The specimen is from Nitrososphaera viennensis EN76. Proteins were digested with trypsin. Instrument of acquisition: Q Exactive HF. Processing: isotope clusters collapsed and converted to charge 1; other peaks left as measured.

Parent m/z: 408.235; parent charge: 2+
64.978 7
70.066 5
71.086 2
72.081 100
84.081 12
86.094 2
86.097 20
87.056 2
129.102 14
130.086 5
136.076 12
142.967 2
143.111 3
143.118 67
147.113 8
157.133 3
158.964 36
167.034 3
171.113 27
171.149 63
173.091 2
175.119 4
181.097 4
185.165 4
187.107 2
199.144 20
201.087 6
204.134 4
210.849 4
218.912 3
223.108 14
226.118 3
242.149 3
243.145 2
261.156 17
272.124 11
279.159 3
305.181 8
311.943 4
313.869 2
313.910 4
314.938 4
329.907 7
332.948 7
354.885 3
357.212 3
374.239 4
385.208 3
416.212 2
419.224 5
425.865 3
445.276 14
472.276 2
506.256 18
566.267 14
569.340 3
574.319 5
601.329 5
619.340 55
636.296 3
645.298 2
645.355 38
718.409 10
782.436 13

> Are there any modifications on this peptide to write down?
No, nothing to report.

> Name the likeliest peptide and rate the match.
AVAEAINK
Chance of being right: 0.99

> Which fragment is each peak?
  72.081 immonium V
  84.081 immonium K-NH3
  86.097 immonium L/I
  87.056 immonium N
  129.102 y1-H2O
  130.086 y1-NH3
  143.118 a2
  147.113 y1
  171.113 b2
  173.091 int. AE-CO
  201.087 int. AE
  242.149 b3
  243.145 y2-H2O
  261.156 y2
  272.124 int. AEA
  357.212 y3-NH3
  374.239 y3
  385.208 int. AEAI
  445.276 y4
  574.319 y5
  645.355 y6

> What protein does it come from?
Putative FeS assembly ATPase SufC (sufC, A0A060HL39), residues 190 to 197.

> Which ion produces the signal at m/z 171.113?
m/z 171.113 is identified as b2, representing the first 2 residues (AV), charge 1+.

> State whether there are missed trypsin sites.
Missed sites: 0.

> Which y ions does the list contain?
y1, y2, y3, y4, y5 and y6.